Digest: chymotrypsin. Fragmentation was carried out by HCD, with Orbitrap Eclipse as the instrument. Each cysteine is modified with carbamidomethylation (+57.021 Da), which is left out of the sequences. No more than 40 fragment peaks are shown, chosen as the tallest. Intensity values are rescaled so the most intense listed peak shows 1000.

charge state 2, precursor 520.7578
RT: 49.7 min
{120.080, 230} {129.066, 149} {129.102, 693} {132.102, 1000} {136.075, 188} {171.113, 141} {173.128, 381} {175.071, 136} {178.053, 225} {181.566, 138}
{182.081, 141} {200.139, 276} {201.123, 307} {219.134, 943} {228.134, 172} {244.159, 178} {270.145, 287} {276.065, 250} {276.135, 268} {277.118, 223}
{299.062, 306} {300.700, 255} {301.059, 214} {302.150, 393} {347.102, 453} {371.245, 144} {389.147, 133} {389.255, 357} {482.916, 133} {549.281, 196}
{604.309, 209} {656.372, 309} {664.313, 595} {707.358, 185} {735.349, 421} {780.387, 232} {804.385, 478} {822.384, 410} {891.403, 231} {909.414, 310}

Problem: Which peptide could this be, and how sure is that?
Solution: KFICDASSL
P(correct): 99%

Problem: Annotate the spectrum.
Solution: 120.080: F immonium; 132.102: y1; 175.071: int. SS; 201.123: y2-H2O; 219.134: y2; 276.065: int. CD; 347.102: int. CDA; 371.245: b3-H2O; 389.147: int. ICD; 389.255: b3; 549.281: b4; 664.313: b5; 707.358: a6; 735.349: b6; 822.384: b7; 891.403: b8-H2O; 909.414: b8

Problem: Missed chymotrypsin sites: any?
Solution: Missed cleavage count: 1; located after F2.